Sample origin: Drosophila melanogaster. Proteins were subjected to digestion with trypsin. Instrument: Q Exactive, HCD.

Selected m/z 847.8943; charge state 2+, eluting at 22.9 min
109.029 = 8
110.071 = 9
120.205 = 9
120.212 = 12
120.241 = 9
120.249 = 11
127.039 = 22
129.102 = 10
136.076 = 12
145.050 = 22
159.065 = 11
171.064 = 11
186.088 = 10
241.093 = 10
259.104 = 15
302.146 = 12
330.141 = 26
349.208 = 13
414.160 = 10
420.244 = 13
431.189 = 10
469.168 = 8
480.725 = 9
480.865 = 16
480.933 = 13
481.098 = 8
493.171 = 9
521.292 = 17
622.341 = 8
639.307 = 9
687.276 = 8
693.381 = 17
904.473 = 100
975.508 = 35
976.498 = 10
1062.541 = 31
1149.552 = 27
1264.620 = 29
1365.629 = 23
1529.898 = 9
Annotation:
| m/z | ion |
|---|---|
| 129.102 | y1-H2O |
| 186.088 | int NA |
| 241.093 | b3-H2O |
| 259.104 | b3 |
| 302.146 | a4 |
| 330.141 | b4 |
| 349.208 | y3 |
| 414.160 | b5-NH3 |
| 420.244 | y4 |
| 431.189 | b5 |
| 521.292 | y5 |
| 622.341 | y6 |
| 693.381 | y7 |
| 904.473 | y9 |
| 975.508 | y10 |
| 1062.541 | y11 |
Call: GSNATDSSAPNATTATTK
Probability correct: 0.99
Modified residues: none; Calculated monoisotopic mass: 1693.7755 Da; Precursor mass error: -0.8 ppm; Explained intensity: 52%; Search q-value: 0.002; Precursor neutral mass: 1693.774 Da